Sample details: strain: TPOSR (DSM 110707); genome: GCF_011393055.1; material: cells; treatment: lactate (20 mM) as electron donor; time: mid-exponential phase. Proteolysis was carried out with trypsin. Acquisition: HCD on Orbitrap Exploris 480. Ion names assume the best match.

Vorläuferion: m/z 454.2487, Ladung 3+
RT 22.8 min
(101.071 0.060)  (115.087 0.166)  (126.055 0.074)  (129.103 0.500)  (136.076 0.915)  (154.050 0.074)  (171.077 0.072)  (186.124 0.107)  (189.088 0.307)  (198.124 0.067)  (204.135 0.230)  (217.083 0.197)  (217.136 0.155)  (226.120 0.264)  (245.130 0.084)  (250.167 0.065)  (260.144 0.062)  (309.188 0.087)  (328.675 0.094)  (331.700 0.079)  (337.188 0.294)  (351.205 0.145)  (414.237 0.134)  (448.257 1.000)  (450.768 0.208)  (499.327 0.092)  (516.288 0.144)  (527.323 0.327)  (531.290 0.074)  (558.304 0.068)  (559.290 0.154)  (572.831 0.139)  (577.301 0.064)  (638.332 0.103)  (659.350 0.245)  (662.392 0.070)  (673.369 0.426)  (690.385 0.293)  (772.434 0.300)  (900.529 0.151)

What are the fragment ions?
531.29 y4; 659.35 y5 +Q; 772.43 y6 +I; 900.53 y7 +K; 450.77 y7++; 516.29 y8++ +M; 572.83 y9++ +L; 217.08 b2 +SE; 189.09 a2; 101.07 immonium Q

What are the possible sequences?
SELMKIQENLR (secure)
Further peaks fit a co-eluting peptide: GKEVLYPQPFGK (3+), giving 186.12 b2; 204.14 y2; 351.21 y3; 414.24 b4; 448.26 y4; 527.32 b5; 673.37 y6; 690.39 b6